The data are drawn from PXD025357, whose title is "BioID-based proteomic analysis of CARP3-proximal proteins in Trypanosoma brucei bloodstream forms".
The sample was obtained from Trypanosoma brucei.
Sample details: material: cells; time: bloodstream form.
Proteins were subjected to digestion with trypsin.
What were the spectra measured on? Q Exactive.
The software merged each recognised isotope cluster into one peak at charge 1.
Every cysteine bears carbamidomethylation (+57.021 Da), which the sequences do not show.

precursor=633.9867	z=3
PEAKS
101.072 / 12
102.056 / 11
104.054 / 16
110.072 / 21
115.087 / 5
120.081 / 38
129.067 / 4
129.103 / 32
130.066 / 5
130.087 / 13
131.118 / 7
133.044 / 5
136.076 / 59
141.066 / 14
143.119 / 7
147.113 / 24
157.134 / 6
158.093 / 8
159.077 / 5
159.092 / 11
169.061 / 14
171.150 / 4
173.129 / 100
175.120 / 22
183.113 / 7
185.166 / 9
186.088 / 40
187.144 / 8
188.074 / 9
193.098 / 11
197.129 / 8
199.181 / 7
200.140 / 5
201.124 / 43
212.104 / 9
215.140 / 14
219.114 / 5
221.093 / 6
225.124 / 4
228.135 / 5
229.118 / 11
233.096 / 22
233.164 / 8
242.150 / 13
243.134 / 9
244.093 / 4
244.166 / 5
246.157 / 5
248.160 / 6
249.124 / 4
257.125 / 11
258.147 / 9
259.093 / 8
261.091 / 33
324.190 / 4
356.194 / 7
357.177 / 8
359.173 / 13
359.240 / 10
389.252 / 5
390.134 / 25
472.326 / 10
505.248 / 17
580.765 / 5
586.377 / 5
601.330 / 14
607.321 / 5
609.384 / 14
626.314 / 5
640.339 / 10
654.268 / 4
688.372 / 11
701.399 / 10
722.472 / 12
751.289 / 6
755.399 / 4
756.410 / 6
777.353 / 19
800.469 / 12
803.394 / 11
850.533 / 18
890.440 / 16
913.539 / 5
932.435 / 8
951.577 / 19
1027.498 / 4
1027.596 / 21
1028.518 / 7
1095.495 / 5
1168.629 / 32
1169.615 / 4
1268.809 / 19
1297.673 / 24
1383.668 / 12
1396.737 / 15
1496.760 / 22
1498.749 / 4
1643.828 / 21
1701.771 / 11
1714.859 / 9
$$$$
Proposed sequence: ANAFLDQLHLTGNPCTK (prob. 99%)
Formula: C82H130N24O26S; Monoisotopic mass: 1898.9309 Da; Matched intensity: 27%
Fragment assignments: 147.113 [y1]; 248.160 [y2]; 505.248 [y4]; 777.353 [y7]; 890.440 [y8]; 1027.498 [y9]; 1383.668 [y12]; 1496.760 [y13]; 1643.828 [y14]; 1714.859 [y15]; 186.088 [b2]; 257.125 [b3]; 129.103 [y1-H2O]; 130.087 [y1-NH3]; 626.314 [y11-NH3(2+)]; 169.061 [b2-NH3]; 158.093 [a2]; 357.177 [internal-LDQ]; 101.072 [immonium Q]; 110.072 [immonium H]; 120.081 [immonium F]; 133.044 [immonium C(cam)]